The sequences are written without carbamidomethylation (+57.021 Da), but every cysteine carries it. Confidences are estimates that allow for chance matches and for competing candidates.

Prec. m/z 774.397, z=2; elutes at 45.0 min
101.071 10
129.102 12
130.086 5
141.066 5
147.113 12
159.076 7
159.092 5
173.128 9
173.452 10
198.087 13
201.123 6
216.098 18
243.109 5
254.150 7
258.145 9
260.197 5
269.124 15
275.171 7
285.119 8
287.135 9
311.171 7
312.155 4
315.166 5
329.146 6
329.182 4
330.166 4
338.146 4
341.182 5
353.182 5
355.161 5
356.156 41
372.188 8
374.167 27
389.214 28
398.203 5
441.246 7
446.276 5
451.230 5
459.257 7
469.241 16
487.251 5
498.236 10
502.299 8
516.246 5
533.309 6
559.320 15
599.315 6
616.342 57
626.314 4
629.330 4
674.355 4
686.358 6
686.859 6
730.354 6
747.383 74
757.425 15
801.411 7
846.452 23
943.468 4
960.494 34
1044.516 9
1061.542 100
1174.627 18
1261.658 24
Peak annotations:
101.071 → Imm-Q
129.102 → y1-H2O
130.086 → y1-NH3
141.066 → b2-H2O
147.113 → y1
159.076 → b2
173.128 → internal SI-CO
198.087 → internal SQ-H2O
201.123 → internal SI
216.098 → internal SQ
243.109 → internal NQ
258.145 → y2-NH3
269.124 → b3-H2O
275.171 → y2
287.135 → b3
311.171 → internal QSI-H2O
315.166 → internal TNV
329.182 → internal QSI
356.156 → b4-H2O
372.188 → y3-NH3
374.167 → b4
389.214 → y3
459.257 → a5
469.241 → b5-H2O
487.251 → b5
502.299 → y4
559.320 → y5
599.315 → y6-NH3
616.342 → y6
686.358 → y13-H2O 2+
686.859 → y13-H2O 2+ isotope
730.354 → y7-NH3
747.383 → y7
801.411 → b8
846.452 → y8
943.468 → y9-NH3
960.494 → y9
1044.516 → y10-NH3
1061.542 → y10
1174.627 → y11
1261.658 → y12
Shortlist: {"ASQSITNVMGGLNQK": 0.99}
Elemental formula: C63H110N20O23S
Calculated monoisotopic mass: 1546.7773 Da
Explained intensity: 83%
Bond coverage: 13 of 14
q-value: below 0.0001
Protein match: Phospholipid ABC transporter, periplasmic substrate-binding protein MlaD (SMUL_0157, A0AA86AJ12)
Residues: 242-256
Taxon: Sulfurospirillum multivorans

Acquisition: Species in the dataset: Sulfurospirillum multivorans and Sulfurospirillum cavolei NBRC 109482. Conditions of this sample: material: cells; extract: crude extract, short SDS gel cleanup. Digestion: trypsin. Instrument: Orbitrap Fusion; fragmentation: HCD.